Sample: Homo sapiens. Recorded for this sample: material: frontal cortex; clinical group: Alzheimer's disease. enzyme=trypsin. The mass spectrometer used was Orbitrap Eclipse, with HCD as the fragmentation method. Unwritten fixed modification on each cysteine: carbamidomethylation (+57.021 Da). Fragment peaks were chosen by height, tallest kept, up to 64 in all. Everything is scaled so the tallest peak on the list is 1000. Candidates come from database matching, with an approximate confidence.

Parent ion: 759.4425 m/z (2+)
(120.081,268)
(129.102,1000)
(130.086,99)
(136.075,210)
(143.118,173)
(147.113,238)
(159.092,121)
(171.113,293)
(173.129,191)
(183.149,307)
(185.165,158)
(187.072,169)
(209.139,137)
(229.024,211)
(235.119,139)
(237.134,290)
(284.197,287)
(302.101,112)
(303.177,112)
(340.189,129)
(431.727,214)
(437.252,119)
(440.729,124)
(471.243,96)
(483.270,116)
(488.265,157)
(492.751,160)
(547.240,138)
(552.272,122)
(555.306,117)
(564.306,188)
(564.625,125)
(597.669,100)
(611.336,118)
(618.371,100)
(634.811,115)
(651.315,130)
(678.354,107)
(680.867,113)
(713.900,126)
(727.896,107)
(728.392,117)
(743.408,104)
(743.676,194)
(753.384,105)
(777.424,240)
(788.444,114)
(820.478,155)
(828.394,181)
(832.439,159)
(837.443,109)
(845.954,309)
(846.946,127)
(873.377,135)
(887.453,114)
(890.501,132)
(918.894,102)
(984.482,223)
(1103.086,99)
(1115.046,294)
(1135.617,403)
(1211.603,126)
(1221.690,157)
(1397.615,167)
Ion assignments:
y1+ 147.113
y8+ 820.478
y11+ 1135.617
b2+ 171.113
b3+ 284.197
y1-H2O+ 129.102
y1-NH3+ 130.086
a2+ 143.118
Proposed peptide: AVLVSEVTTTSALVK (0.90)
Chemical formula: C67H120N16O23 | Precursor mass error: -0.5 ppm | Intensity explained: 24% | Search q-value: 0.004 | Organism: Homo sapiens | Measured neutral mass: 1516.870 Da | Stretches of unproven order: A1-V2, S5-V7, T8-V14